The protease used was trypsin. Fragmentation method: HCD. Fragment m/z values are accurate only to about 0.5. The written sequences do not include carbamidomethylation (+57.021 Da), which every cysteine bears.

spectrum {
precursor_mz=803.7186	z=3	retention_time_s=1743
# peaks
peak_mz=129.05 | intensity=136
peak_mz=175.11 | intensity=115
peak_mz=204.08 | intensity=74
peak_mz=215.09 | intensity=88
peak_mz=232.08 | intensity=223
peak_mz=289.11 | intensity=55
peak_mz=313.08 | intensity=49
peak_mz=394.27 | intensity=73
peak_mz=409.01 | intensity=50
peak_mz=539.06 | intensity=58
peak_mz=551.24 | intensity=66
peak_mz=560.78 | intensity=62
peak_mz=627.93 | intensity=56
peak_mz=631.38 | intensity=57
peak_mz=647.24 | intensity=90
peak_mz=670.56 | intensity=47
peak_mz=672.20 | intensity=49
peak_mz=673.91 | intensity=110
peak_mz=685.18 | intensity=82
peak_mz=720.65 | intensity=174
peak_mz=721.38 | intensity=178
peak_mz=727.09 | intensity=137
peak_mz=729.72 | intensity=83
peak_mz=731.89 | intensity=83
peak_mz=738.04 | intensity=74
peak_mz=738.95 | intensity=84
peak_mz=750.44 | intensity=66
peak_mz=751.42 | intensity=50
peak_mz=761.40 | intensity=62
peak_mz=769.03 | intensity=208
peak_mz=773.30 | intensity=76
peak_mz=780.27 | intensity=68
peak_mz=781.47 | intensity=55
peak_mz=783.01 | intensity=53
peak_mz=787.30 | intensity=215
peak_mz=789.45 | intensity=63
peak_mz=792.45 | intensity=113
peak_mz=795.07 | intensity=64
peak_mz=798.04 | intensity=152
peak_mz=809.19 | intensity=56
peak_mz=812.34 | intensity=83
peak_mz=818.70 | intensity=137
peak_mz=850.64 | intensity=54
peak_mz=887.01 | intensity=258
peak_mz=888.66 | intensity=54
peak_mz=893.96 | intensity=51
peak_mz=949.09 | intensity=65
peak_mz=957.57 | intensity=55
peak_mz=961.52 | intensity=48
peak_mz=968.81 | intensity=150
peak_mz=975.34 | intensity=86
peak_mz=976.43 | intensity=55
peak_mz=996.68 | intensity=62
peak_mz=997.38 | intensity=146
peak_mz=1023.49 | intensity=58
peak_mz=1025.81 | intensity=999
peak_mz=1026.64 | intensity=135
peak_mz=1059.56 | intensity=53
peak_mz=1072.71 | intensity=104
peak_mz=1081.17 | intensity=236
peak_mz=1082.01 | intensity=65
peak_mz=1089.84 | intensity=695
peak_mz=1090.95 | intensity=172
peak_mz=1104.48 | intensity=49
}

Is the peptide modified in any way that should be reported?
Modifications to report: none.

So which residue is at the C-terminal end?
That is arginine (R).

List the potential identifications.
{"ACQGGYHVYRLESTPQCNLR": 0.90}

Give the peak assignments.
175.11 [y1], 787.30 [y6], 394.27 [y6++], 975.34 [y8], 1104.48 [y9], 769.03 [y12++], 818.70 [y13++], 887.01 [y14++], 968.81 [y15++], 997.38 [y16++], 1025.81 [y17++], 1089.84 [y18++], 232.08 [b2], 761.40 [b13++], 812.34 [b14++], 672.20 [y5-H2O], 204.08 [a2], 798.04 [p-H2O+++], 976.43 [y8 13C]

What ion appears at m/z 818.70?
The ion observed at m/z 818.70 is y13++. It represents the last 13 residues (VYRLESTPQCNLR), charge 2+.

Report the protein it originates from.
Glycoprotein 2 (GP2, A0A8D1DW76), residues 150 to 169; the same sequence is also encoded elsewhere (other genes: 2).

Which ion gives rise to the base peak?
The ion y17++ gives the peak at m/z 1025.81; it corresponds to the last 17 residues (GGYHVYRLESTPQCNLR), charge 2+.

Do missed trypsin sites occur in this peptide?
Yes, 1: after R10.